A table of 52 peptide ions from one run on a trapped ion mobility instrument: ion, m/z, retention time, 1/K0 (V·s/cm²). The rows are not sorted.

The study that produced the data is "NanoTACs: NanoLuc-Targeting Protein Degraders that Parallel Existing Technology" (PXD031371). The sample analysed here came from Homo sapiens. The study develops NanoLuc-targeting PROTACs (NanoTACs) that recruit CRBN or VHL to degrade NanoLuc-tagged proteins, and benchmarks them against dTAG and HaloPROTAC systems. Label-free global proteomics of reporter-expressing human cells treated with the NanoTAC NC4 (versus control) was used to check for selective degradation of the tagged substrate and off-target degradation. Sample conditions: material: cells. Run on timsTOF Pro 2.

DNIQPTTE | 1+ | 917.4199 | 40.0 min | 1.304
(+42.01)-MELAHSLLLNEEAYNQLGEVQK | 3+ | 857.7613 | 109.1 min | 1.031
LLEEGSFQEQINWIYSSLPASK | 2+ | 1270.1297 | 110.2 min | 1.276
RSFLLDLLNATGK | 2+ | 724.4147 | 99.5 min | 0.990
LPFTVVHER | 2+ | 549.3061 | 53.5 min | 0.873
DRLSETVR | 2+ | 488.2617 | 32.7 min | 0.796
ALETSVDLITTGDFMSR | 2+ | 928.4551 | 97.9 min | 1.105
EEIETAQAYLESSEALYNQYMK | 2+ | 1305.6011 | 107.1 min | 1.289
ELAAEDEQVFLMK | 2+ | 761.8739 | 85.7 min | 0.999
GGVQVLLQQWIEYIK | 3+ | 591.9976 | 115.0 min | 0.801
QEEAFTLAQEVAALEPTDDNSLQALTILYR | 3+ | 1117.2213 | 116.1 min | 1.097
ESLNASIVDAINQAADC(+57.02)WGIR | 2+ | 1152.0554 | 113.6 min | 1.214
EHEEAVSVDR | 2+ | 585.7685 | 13.9 min | 0.833
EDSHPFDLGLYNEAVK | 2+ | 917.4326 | 84.0 min | 1.083
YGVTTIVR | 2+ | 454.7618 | 55.4 min | 0.788
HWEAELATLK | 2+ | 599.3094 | 63.0 min | 0.898
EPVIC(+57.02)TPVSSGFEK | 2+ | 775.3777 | 72.4 min | 0.998
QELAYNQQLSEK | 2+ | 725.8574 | 49.7 min | 0.972
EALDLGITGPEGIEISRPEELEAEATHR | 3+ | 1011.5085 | 94.6 min | 1.072
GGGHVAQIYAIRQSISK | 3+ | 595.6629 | 55.2 min | 0.836
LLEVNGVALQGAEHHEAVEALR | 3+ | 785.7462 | 76.8 min | 1.017
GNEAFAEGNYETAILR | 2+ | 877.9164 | 82.7 min | 1.037
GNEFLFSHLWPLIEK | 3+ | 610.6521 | 107.7 min | 0.906
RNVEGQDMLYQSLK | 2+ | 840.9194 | 61.3 min | 1.032
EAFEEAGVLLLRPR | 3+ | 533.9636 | 88.0 min | 0.843
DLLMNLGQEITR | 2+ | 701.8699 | 98.3 min | 0.960
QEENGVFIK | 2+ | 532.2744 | 44.6 min | 0.846
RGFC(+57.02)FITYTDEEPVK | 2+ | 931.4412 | 80.3 min | 1.089
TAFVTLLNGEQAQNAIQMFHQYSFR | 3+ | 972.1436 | 108.2 min | 1.136
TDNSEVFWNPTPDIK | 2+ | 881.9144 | 88.1 min | 1.010
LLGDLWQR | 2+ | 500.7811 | 80.5 min | 0.819
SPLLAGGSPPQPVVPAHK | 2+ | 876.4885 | 62.6 min | 1.110
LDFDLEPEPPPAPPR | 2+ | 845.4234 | 88.7 min | 1.030
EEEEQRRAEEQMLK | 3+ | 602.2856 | 39.6 min | 0.823
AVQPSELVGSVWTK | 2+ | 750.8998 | 86.4 min | 1.003
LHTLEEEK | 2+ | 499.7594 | 13.6 min | 0.831
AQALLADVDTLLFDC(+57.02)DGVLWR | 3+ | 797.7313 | 117.7 min | 0.975
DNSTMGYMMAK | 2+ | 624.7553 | 58.7 min | 0.902
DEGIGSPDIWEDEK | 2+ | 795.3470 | 80.6 min | 0.998
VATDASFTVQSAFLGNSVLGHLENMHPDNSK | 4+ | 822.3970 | 101.9 min | 0.983
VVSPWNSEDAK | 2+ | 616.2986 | 50.8 min | 0.892
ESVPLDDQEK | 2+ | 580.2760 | 41.1 min | 0.855
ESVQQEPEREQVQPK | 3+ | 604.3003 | 36.1 min | 0.850
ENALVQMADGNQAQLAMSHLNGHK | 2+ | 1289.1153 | 81.5 min | 1.278
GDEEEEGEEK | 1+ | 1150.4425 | 11.3 min | 1.491
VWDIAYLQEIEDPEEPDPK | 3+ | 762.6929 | 103.8 min | 0.926
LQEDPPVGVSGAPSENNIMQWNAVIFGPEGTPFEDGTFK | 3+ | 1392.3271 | 113.1 min | 1.170
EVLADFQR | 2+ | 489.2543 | 55.9 min | 0.818
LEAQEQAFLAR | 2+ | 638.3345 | 61.3 min | 0.897
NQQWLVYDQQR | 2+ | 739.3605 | 66.4 min | 0.962
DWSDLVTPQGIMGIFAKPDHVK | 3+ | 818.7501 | 109.7 min | 0.931
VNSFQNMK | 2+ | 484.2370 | 37.0 min | 0.794